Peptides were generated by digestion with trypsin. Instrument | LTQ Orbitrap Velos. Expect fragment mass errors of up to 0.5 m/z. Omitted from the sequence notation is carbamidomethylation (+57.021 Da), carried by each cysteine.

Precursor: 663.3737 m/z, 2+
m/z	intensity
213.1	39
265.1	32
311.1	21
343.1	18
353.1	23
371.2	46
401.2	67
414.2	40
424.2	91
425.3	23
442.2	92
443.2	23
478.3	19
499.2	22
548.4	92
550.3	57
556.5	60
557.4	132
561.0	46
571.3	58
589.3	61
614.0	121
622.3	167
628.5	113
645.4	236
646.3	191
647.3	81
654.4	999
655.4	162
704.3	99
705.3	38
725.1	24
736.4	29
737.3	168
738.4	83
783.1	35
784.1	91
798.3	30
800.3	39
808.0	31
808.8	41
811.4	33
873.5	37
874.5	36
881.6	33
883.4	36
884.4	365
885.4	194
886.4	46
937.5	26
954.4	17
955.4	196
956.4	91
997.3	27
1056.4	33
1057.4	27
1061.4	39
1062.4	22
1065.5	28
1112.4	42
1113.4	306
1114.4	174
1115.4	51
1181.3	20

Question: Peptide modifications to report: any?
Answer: Yes, it is modified: a SILAC label on K13.

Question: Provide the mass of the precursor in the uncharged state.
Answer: Multiplying (m/z − 1.00728) by 2 gives a neutral mass of 1324.733 Da.

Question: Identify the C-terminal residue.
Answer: Residue: lysine (K).

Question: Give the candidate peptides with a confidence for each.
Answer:
1) VLGTAFDPFLGGK[+4.0251] 0.99

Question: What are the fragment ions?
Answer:
- y3, 265.1
- y6, 622.3
- y7, 737.3
- y8, 884.4
- y9, 955.4
- y10, 1056.4
- y11, 1113.4
- y11^2+, 557.4
- y12^2+, 614.0
- b2, 213.1
- b4, 371.2
- b5, 442.2
- b6, 589.3
- b7, 704.3
- b10, 1061.4
- y9-18, 937.5
- y11-18^2+, 548.4
- b4-18, 353.1
- b5-18, 424.2
- b6-18, 571.3
- a4, 343.1
- a5, 414.2
- parent-18^2+, 654.4
- b5-18 M+1, 425.3
- b5 M+1, 443.2
- b7 M+1, 705.3
- y7 M+1, 738.4
- y8 M+1, 885.4
- y9 M+1, 956.4
- y10 M+1, 1057.4
- b10 M+1, 1062.4
- y11 M+1, 1114.4

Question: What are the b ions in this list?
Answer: b2, b4, b5, b6, b7 and b10.

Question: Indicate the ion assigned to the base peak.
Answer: m/z: 654.4 | Ion: parent-18^2+ | Description: the whole peptide after loss of water